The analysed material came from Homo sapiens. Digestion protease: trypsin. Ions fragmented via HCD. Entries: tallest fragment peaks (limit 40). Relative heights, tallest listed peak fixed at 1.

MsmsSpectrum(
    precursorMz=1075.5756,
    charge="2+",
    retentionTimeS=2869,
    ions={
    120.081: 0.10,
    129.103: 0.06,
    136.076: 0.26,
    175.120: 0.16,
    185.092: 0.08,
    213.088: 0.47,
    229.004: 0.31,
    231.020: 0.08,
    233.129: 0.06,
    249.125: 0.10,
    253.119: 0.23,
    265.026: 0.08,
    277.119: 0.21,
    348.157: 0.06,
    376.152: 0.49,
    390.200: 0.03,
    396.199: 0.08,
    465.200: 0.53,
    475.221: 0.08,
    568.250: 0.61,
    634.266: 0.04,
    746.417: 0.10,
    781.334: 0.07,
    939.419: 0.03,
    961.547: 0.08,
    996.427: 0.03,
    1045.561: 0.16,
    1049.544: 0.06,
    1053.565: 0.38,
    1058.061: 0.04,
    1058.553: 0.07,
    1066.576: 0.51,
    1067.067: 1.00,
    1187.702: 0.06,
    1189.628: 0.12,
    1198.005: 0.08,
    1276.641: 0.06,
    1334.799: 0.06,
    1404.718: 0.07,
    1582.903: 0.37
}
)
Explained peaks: 175.12: y(1); 746.42: y(7); 961.55: y(9); 1187.70: y(11); 1334.80: y(12); 1582.90: y(14); 396.20: b(4); 568.25: b(6); 1276.64: b(12); 1404.72: b(13); 1066.58: prec-H2O²⁺; 1067.07: prec-NH3²⁺; 249.13: internal TF; 120.08: immonium F
First choice: [Gln->pyro-Glu]-QGARGDTFFIISKGTVNVTR (90%)
Mods: cyclisation to pyroglutamate on the N-terminus | Calculated monoisotopic mass: 2149.1280 Da | Precursor error: +4.0 ppm | Cleavages seen: 8 of 19 | Organism: Homo sapiens | Precursor neutral mass: 2149.137 Da | Stretches of unproven order: Q1-R4, G5-D6, T7-F8, G14-T19